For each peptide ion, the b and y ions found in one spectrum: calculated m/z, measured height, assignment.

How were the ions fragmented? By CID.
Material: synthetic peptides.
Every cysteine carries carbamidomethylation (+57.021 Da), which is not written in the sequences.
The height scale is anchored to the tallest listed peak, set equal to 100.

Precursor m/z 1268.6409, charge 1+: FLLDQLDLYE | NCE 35
1) 1121.5878|100 [b9]
2) 958.5244|62 [b8]
3) 1008.4884|25 [y8]
4) 845.4404|24 [b7]
5) 730.4134|9 [b6]
6) 617.3293|6 [b5]
7) 489.2708|5 [b4]
8) 780.3774|4 [y6]
9) 652.3188|3 [y5]
10) 895.4044|3 [y7]
11) 539.2347|2 [y4]

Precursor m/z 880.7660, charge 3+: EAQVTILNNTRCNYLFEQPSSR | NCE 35
1) 839.4043|100 [b14^2+]
2) 1098.0311|92 [b18^2+]
3) 850.4053|79 [y7]
4) 1107.0420|56 [y18^2+]
5) 446.2358|51 [y4]
6) 999.9761|51 [y16^2+]
7) 963.4894|48 [y8]
8) 1034.0018|44 [b17^2+]
9) 943.4341|41 [y15^2+]
10) 703.3369|40 [y6]
11) 895.9464|37 [b15^2+]
12) 969.4805|37 [b16^2+]
13) 869.4727|31 [b8]
14) 1156.5763|29 [y19^2+]
15) 574.2944|28 [y5]
16) 1056.5182|26 [y17^2+]
17) 757.8726|12 [b13^2+]
18) 778.8674|12 [y12^2+]
19) 1126.5527|11 [y9]
20) 829.3912|9 [y13^2+]
21) 755.4298|8 [b7]
22) 642.3457|7 [b6]
23) 700.8512|6 [b12^2+]
24) 1233.5895|6 [b21^2+]
25) 1240.6644|6 [b11]
26) 1084.5634|5 [b10]
27) 1220.6055|5 [y20^2+]
28) 428.2140|4 [b4]
29) 1146.5575|4 [b19^2+]
30) 1400.6263|4 [y11]
31) 1677.8013|4 [b14]
32) 329.1456|3 [b3]
33) 482.2484|3 [y8^2+]
34) 983.5156|3 [b9]
35) 1514.7380|3 [b13]
36) 425.7063|2 [y7^2+]
37) 529.2617|2 [b5]
38) 563.7800|2 [y9^2+]
39) 620.8359|2 [b11^2+]
40) 1190.0735|2 [b20^2+]
41) 1256.1240|2 [y21^2+]
42) 1790.8854|2 [b15]
43) 349.1830|1 [y3]
44) 1556.7274|1 [y12]

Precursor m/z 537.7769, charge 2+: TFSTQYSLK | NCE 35
1) 826.4305|100 [y7]
2) 249.1234|28 [b2]
3) 510.2922|13 [y4]
4) 739.3985|8 [y6]
5) 347.2289|5 [y3]
6) 638.3508|5 [y5]
7) 336.1554|3 [b3]
8) 487.2531|3 [y8^2+]
9) 815.3570|3 [b7]
10) 928.4411|3 [b8]
11) 260.1969|2 [y2]
12) 565.2617|2 [b5]
13) 728.3250|2 [b6]
14) 413.7189|1 [y7^2+]

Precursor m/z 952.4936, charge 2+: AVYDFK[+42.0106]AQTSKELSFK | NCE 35
1) 867.4409|100 [y14^2+]
2) 1138.6102|88 [y10]
3) 939.5146|39 [y8]
4) 1067.5731|37 [y9]
5) 1308.7158|35 [y11]
6) 728.3958|33 [y12^2+]
7) 838.4669|30 [y7]
8) 1523.7740|20 [b13]
9) 494.2973|19 [y4]
10) 381.2133|18 [y3]
11) 785.9092|18 [y13^2+]
12) 766.3770|17 [b6]
13) 623.3399|16 [y5]
14) 1410.6899|16 [b12]
15) 837.4141|15 [b7]
16) 596.2715|11 [b5]
17) 654.8615|10 [y11^2+]
18) 751.4349|10 [y6]
19) 1455.7842|10 [y12]
20) 1066.5204|9 [b9]
21) 1610.8060|9 [b14]
22) 1570.8112|8 [y13]
23) 916.9751|7 [y15^2+]
24) 965.4727|7 [b8]
25) 1757.8745|7 [b15]
26) 294.1812|6 [y2]
27) 705.8486|6 [b12^2+]
28) 879.4409|5 [b15^2+]
29) 449.2031|4 [b4]
30) 805.9067|4 [b14^2+]
31) 334.1761|3 [b3]
32) 1153.5524|3 [b10]
33) 1281.6473|3 [b11]
34) 470.2609|2 [y8^2+]
35) 762.3907|2 [b13^2+]
36) 1733.8745|2 [y14]
37) 533.7639|1 [b9^2+]
38) 534.2902|1 [y9^2+]
39) 569.8088|1 [y10^2+]
40) 641.3273|1 [b11^2+]

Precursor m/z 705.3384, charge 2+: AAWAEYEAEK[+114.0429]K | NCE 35
1) 634.3013|100 [y9^2+]
2) 881.4363|93 [y6]
3) 1010.4789|74 [y7]
4) 1081.5160|56 [y8]
5) 589.3304|52 [y4]
6) 718.3730|45 [y5]
7) 389.2507|41 [y2]
8) 518.2933|35 [y3]
9) 400.1979|27 [b4]
10) 529.2405|25 [b5]
11) 329.1608|23 [b3]
12) 692.3038|22 [b6]
13) 821.3464|22 [b7]
14) 1021.4261|21 [b9]
15) 1263.5641|17 [b10]
16) 892.3835|16 [b8]
17) 669.8199|12 [y10^2+]
18) 541.2617|5 [y8^2+]
19) 1267.5953|4 [y9]
20) 441.2218|2 [y6^2+]
21) 505.7431|1 [y7^2+]

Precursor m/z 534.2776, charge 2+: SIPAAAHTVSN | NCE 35
1) 434.2196|100 [y9^2+]
2) 867.4319|9 [y9]
3) 848.4625|7 [b9]
4) 935.4945|4 [b10]
5) 220.0928|3 [y2]
6) 424.7349|3 [b9^2+]
7) 201.1234|2 [b2]
8) 468.2509|2 [b10^2+]
9) 628.3049|1 [y6]